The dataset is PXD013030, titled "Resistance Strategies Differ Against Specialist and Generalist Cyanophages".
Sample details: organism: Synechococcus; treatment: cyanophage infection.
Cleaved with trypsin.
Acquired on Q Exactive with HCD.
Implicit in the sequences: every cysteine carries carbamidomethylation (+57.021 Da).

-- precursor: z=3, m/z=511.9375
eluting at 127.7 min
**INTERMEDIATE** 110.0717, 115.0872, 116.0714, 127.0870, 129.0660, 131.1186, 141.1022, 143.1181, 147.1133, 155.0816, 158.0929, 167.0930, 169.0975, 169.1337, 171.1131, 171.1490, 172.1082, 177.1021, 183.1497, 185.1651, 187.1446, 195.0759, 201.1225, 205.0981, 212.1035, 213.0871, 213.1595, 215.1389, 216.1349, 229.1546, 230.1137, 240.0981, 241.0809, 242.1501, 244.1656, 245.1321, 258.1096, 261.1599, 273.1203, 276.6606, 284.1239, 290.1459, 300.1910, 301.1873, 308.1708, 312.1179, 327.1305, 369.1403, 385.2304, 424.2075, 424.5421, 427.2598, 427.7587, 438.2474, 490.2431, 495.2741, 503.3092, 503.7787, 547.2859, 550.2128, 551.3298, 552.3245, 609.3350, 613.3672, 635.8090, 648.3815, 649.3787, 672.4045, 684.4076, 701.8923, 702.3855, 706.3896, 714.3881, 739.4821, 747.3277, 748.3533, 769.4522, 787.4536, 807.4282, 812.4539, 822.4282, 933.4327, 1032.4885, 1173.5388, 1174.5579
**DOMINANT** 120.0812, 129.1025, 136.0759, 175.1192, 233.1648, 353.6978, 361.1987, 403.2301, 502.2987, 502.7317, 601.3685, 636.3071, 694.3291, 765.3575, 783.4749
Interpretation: SKYN(deam)GVDPAVVIDR
Confidence: very likely, 90%
Chemical formula: C67H108N18O23
Calculated monoisotopic mass: 1532.7835 Da
Intensity explained: 23%
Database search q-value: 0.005
Precursor neutral mass: 1532.791 Da
Residues the ladder does not order: S1-K2, Y3-D7
Matched peaks:
  136.0759 Imm-Y
  158.0929 y1-NH3
  175.1192 y1
  216.1349 b2
  273.1203 y2-NH3
  284.1239 int DPA
  290.1459 y2
  301.1873 y5²⁺
  385.2304 y7²⁺
  403.2301 y3
  502.2987 y4
  601.3685 y5
  672.4045 y6
  747.3277 b7-H2O
  769.4522 y7
  933.4327 b9